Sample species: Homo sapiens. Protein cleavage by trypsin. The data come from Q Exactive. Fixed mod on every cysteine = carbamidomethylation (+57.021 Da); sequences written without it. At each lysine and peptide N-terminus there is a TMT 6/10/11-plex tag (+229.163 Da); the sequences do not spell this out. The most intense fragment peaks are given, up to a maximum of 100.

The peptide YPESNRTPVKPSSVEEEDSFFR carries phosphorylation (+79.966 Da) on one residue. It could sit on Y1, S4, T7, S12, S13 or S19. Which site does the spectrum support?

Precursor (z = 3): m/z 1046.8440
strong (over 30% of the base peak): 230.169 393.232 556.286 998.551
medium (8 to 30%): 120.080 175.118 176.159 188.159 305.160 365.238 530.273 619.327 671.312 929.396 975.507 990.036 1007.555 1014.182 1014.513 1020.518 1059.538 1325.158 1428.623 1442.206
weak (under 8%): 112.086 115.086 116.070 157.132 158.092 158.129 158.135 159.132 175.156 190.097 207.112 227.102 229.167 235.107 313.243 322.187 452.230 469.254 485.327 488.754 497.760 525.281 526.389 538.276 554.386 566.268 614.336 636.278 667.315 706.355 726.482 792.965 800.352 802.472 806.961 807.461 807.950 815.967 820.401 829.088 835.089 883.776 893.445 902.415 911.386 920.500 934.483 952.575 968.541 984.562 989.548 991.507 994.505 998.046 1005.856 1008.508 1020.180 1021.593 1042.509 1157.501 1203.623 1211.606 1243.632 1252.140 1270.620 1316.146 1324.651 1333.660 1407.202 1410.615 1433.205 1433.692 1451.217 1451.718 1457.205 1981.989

T7 is the modified position, so the peptide reads YPESNRT(+79.97)PVKPSSVEEEDSFFR. The fragment evidence, b6 2+ at 488.754, b4 at 706.355 and b5 at 820.401, agrees with T7 but not with S4. The observation of y13 2+ at 893.445 and y12 at 1428.623 is consistent with T7 and inconsistent with S12. T7, not Y1, is consistent with b1 at 393.232, b3 at 619.327 and b5 at 820.401.

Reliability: 99%
Assigned peaks:
- R-NH3 immonium, 112.086
- F immonium, 120.080
- y1-NH3, 158.092
- y1, 175.118
- internal SF-CO, 207.112
- internal PE, 227.102
- intact tag, 230.169
- internal SF, 235.107
- y2-NH3, 305.160
- y2, 322.187
- a1, 365.238
- b1, 393.232
- y3-NH3, 452.230
- y3, 469.254
- b6 2+, 488.754
- b7-H3PO4 2+, 530.273
- y4-H2O, 538.276
- internal PVK, 554.386
- y4, 556.286
- b3, 619.327
- y5, 671.312
- b4, 706.355
- y6, 800.352
- b10-H3PO4 2+, 806.961
- b10-H3PO4 2+ M+1, 807.461
- b5, 820.401
- y13 2+, 893.445
- y7-H2O, 911.386
- y7, 929.396
- b13 2+, 991.507
- precursor-H3PO4 3+, 1014.182
- precursor-H3PO4 3+ M+1, 1014.513
- b7-H3PO4, 1059.538
- y19-H3PO4 2+, 1211.606
- y21-H3PO4 2+, 1324.651
- y21-H3PO4 2+ M+1, 1325.158
- y12-H2O, 1410.615
- y12, 1428.623